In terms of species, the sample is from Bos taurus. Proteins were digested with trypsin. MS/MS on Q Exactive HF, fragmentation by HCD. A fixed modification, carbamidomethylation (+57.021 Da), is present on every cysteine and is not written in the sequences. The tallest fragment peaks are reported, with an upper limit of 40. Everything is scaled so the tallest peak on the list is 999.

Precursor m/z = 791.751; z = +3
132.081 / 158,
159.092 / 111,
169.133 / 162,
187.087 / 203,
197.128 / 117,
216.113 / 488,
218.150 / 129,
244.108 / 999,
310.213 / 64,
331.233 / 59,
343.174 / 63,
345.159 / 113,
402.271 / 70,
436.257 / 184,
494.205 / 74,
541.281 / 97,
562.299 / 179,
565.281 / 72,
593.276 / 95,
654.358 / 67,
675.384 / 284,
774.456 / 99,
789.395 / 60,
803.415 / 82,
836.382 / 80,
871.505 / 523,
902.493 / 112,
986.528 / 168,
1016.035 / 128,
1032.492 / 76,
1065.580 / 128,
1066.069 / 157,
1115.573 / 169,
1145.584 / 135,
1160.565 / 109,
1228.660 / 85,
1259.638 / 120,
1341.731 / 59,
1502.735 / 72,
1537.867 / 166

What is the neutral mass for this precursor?
The value is 2372.231 Da, the product of (m/z − 1.00728) and 3.

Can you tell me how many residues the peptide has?
The peptide has 21 residues.

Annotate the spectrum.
{"244.108": "b2", "871.505": "y8", "216.113": "a2", "675.384": "y6", "436.257": "y8(2+)", "562.299": "y5", "1115.573": "y10", "986.528": "y9", "1537.867": "y14", "169.133": "internal PV-28", "1145.584": "b10", "218.150": "y2", "1016.035": "y18(2+)", "1065.580": "y19(2+)", "197.128": "internal PV", "345.159": "internal LCA", "159.092": "imm(W)", "774.456": "y7", "541.281": "internal PVLCA", "1228.660": "y11", "836.382": "b7", "1032.492": "b9", "1502.735": "b13", "402.271": "y4", "310.213": "internal PVL", "343.174": "b3", "331.233": "y3", "1341.731": "y12"}

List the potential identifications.
  GWVNQNHPVLLEDPVLCAIAK 99%

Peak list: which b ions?
b2, b3, b7, b9, b10 and b13.

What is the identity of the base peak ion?
The peak at m/z 244.108 belongs to b2, i.e. the first 2 residues (GW), charge 1+.

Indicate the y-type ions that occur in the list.
y2, y3, y4, y5, y6, y7, y8, y9, y10, y11, y12, y14, y18 and y19.

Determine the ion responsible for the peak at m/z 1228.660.
The peak at m/z 1228.660 is assigned to y11, which represents the last 11 residues (LEDPVLCAIAK), charge 1+.